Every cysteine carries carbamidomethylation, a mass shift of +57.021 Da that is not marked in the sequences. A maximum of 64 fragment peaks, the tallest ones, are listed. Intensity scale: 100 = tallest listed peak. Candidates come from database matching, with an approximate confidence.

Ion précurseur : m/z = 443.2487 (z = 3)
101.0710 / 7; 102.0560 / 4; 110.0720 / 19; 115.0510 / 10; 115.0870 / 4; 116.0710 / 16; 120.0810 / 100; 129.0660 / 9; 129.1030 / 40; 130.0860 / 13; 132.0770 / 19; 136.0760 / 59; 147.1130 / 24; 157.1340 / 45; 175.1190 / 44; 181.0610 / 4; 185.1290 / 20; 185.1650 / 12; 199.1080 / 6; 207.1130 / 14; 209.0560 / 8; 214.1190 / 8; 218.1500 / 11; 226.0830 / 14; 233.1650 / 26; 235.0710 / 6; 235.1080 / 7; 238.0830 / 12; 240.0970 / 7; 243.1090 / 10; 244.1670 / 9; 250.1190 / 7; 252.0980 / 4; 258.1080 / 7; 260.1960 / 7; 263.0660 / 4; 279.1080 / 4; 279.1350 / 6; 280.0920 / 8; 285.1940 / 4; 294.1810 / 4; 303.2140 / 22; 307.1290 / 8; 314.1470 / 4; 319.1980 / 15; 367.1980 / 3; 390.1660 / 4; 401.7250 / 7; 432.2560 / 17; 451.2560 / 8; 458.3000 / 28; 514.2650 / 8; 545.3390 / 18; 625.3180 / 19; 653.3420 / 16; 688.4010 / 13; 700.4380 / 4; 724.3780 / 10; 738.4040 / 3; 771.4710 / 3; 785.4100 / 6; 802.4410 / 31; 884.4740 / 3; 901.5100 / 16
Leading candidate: NQAIVNE[Methyl]IEKR [0.90]
Chemical formula: C56H98N18O19
Theoretical neutral mass: 1326.7256 Da
Error: -1.0 ppm
Intensity explained: 24%
Backbone bonds with an ion: 9 of 10
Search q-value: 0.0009
Order not shown by the fragments: N1-Q2
Fragment matches:
175.1190 y1
303.2140 y2
432.2560 y3
545.3390 y4
688.4010 y5
802.4410 y6
401.7250 y6++
901.5100 y7
451.2560 y7++
243.1090 b2
314.1470 b3
785.4100 y6-NH3
226.0830 b2-NH3
101.0710 Q immonium
102.0560 E immonium

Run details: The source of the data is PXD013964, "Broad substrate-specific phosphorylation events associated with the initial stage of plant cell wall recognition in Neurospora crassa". The analysed material came from Neurospora crassa. Proteolysis: trypsin. Instrument = Q Exactive.